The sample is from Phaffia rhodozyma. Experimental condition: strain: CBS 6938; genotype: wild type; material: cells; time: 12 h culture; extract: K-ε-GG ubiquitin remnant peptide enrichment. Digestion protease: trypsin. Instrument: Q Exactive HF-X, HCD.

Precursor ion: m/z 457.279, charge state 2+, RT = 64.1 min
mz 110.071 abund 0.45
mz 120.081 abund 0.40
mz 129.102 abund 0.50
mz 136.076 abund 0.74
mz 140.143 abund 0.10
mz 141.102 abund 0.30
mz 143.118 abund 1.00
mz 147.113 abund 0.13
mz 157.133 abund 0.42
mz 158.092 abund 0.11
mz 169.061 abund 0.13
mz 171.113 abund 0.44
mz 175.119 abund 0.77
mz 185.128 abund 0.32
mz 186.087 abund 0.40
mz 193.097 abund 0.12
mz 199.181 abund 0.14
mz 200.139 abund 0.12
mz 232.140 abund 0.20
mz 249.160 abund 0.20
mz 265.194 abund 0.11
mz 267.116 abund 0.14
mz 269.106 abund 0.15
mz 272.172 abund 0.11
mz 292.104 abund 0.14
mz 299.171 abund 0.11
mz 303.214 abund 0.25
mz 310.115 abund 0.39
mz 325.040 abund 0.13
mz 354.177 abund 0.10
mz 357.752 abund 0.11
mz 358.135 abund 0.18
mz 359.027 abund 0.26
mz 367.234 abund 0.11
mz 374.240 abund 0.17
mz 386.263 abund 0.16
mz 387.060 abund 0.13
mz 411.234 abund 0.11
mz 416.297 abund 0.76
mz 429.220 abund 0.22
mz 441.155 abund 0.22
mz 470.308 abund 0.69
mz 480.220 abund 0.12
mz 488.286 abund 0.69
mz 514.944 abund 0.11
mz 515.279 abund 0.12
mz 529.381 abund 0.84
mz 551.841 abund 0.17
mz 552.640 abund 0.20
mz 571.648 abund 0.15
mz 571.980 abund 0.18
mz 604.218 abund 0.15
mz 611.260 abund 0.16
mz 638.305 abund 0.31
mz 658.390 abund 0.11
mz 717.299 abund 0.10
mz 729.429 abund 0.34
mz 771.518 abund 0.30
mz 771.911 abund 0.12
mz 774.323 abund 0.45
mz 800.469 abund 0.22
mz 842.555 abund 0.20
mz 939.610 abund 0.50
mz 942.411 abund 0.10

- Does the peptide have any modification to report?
  No, none.

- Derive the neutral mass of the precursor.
  912.543 Da, where the mass equals 2 times (m/z − 1.00728).

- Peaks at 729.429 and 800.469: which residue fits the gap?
  The gap equals 71.040 and corresponds to alanine (A), which has a residue mass of 71.037.

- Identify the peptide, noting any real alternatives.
  IAAGLPPFK
Confidence: almost certain, 99%

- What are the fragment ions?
  120.081 [imm. F]; 129.102 [y1-H2O]; 147.113 [y1]; 157.133 [a2]; 185.128 [b2]; 488.286 [y4]; 658.390 [y6]; 729.429 [y7]; 800.469 [y8]

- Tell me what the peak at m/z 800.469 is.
  Peak at m/z 800.469, assigned y8: the last 8 residues (AAGLPPFK), charge 1+.

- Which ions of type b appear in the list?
  b2.